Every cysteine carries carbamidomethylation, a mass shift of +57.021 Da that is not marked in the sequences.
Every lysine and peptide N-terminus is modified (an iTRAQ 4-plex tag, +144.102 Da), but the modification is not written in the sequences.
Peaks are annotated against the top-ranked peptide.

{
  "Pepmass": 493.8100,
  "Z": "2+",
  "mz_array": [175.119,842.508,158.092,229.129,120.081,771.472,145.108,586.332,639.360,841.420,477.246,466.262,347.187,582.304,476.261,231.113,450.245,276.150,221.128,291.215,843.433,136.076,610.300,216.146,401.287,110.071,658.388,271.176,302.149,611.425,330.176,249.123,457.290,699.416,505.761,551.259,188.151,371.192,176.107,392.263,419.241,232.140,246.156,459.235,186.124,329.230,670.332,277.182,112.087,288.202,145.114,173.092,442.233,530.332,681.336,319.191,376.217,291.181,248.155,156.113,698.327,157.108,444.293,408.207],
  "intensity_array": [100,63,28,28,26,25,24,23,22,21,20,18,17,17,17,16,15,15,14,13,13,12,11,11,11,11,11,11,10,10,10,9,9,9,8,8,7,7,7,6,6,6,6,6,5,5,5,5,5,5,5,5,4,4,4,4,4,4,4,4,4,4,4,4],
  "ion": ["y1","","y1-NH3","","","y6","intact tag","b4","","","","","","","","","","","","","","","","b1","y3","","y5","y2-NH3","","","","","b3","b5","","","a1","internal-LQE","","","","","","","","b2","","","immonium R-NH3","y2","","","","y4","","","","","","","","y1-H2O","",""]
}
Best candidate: ALQEIIR
Chance of being right: 85%
Close rivals: ALQELLR (15%)
Mass alone cannot separate the I and L versions.
Modifications: only the fixed ones | Chemical formula: C41[13C]3H79N12[15N]O12 | Theoretical neutral mass: 985.6042 Da | Error: +1.2 ppm | Explained intensity: 36% | Bond coverage: 6 of 6 | Observed mass: 985.605 Da | Order taken from the database: none

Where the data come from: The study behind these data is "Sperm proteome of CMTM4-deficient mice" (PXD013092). The analysed material came from Mus musculus. Sample conditions: material: sperm; itraq mix: Cmtm4 knockout and wild type. The protease used was trypsin. The peptides were measured on Q Exactive.